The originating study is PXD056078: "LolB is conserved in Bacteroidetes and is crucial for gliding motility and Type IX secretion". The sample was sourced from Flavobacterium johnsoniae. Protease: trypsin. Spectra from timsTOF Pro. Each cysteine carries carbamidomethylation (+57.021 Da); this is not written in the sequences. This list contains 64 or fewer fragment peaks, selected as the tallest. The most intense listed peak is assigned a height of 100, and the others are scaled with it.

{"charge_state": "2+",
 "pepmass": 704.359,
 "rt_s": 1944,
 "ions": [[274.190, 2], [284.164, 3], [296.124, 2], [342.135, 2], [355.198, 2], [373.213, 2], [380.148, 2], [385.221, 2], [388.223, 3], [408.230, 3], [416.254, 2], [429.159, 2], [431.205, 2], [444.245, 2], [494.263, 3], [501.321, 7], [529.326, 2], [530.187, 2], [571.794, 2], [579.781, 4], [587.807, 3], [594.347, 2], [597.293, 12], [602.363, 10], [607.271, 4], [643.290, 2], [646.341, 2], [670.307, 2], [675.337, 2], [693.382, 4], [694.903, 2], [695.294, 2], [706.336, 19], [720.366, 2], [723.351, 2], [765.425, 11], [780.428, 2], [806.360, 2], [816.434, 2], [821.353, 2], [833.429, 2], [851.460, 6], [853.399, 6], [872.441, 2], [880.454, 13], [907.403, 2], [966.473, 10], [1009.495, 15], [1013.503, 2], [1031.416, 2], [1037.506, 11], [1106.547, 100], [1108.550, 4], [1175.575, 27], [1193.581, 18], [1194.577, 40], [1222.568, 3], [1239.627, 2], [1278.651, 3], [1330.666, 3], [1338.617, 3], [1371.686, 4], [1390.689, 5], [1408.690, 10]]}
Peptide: ITSPEDYTLNVR
Chance of being right: 50%
Alternatives: LTSPEDYTLNVR, 50%
These differ only by I and L, which have the same mass.
Ions assigned (first sequence): 1106.547 -> y(9) | 1175.575 -> y(10)-H2O | 1193.581 -> y(10) | 1009.495 -> y(8) | 880.454 -> y(7) | 597.293 -> y(10) 2+ | 765.425 -> y(6) | 602.363 -> y(5) | 284.164 -> b(3)-H2O | 274.190 -> y(2) | 429.159 -> int(SPED) | 380.148 -> int(DYT) | 806.360 -> b(7) | 907.403 -> b(8) | 643.290 -> b(6)
Further peaks fit a co-eluting peptide: TASLAIMNNPSYK [z=2] - 444.245 -> b(5) | 494.263 -> y(4) | 966.473 -> y(8) | 1013.503 -> b(10) | 1037.506 -> y(9)